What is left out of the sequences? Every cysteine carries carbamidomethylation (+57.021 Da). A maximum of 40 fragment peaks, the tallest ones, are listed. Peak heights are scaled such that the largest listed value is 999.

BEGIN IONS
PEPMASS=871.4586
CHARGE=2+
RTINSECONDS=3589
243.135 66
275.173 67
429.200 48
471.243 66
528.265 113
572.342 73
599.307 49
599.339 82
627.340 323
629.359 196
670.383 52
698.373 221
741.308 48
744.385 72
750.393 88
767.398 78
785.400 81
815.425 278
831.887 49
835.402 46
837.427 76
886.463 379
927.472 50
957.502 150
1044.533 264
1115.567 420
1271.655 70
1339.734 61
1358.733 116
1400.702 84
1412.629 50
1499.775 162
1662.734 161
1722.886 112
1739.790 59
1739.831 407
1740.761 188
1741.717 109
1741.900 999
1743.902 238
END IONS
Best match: LEVEGVASAAADGPSIGAK (prob. 99%)
PTMs: none; Formula: C74H124N20O28; Theoretical neutral mass: 1740.8894 Da; Bond coverage: 13 of 18; Measured neutral mass: 1740.903 Da
Fragment ions:
b2: 243.135
y3: 275.173
b4: 471.243
b5: 528.265
y6: 572.342
y14-17(2+): 599.307
a6: 599.339
b6: 627.340
y7: 629.359
b7: 698.373
y8: 744.385
y17(2+): 750.393
b8-18: 767.398
b8: 785.400
y9: 815.425
y10: 886.463
b10: 927.472
y11: 957.502
y12: 1044.533
y13: 1115.567
y15: 1271.655
y16: 1400.702
y17: 1499.775
precursor: 1741.900

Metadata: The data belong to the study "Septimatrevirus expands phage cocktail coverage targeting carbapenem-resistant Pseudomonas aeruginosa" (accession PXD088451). Proteins were cut into peptides with trypsin. Measurements were performed with timsTOF HT as the instrument.